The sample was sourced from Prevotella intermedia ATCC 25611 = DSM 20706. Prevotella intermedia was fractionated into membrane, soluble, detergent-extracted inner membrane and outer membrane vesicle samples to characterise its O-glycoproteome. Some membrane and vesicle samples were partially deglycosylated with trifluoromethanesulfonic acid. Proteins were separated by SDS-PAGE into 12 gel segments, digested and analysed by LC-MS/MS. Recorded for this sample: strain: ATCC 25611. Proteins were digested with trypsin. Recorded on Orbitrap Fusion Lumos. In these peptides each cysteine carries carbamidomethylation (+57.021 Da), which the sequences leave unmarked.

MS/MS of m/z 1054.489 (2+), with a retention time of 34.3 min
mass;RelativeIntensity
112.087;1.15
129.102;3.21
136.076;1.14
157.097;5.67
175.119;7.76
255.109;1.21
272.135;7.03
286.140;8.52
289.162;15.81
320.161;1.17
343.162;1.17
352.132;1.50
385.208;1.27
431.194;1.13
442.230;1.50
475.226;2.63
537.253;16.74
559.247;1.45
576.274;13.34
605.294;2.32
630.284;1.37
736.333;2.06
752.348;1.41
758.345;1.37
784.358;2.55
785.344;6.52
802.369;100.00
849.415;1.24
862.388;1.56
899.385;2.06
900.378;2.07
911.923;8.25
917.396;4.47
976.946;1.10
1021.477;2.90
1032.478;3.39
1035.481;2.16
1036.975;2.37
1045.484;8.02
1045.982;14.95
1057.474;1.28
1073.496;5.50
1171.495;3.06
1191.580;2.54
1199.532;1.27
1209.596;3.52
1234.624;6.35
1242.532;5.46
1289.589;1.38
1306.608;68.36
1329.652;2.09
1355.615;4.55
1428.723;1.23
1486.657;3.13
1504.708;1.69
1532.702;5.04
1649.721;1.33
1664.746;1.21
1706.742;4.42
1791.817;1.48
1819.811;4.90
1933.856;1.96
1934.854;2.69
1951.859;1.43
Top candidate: GVEVGYMLADRDPETGENR
Posterior probability: 99%
Molecular formula: C87H138N26O33S | Cleavages seen: 14 of 18 | Measured neutral mass: 2106.963 Da | Order not shown by the fragments: G1-V2, A9-D10, P13-E14, G16-E17
Explained peaks:
- 112.087: immonium R-NH3
- 129.102: a2
- 136.076: immonium Y
- 157.097: b2
- 175.119: y1
- 272.135: y2-NH3
- 286.140: b3
- 289.162: y2
- 320.161: internal VGY
- 352.132: internal GYM
- 385.208: b4
- 431.194: internal MLAD
- 442.230: b5
- 475.226: y4
- 537.253: y9++
- 559.247: y5-NH3
- 576.274: y5
- 605.294: b6
- 630.284: y11++
- 736.333: b7
- 752.348: y13++
- 758.345: b14-NH3++
- 784.358: y7-H2O
- 785.344: y7-NH3
- 802.369: y7
- 849.415: b8
- 862.388: y15++
- 899.385: y8-H2O
- 900.378: y8-NH3
- 911.923: y16++
- 917.396: y8
- 1035.481: b10
- 1045.484: precursor-H2O++
- 1045.982: precursor-NH3++
- 1073.496: y9
- 1171.495: y10-NH3
- 1191.580: b11
- 1242.532: y11-NH3
- 1289.589: b12-NH3
- 1306.608: b12
- 1355.615: y12-NH3
- 1486.657: y13-NH3
- 1504.708: a14
- 1532.702: b14
- 1649.721: y14-NH3
- 1706.742: y15-NH3
- 1791.817: a17
- 1819.811: b17
- 1933.856: b18
- 1934.854: y17-NH3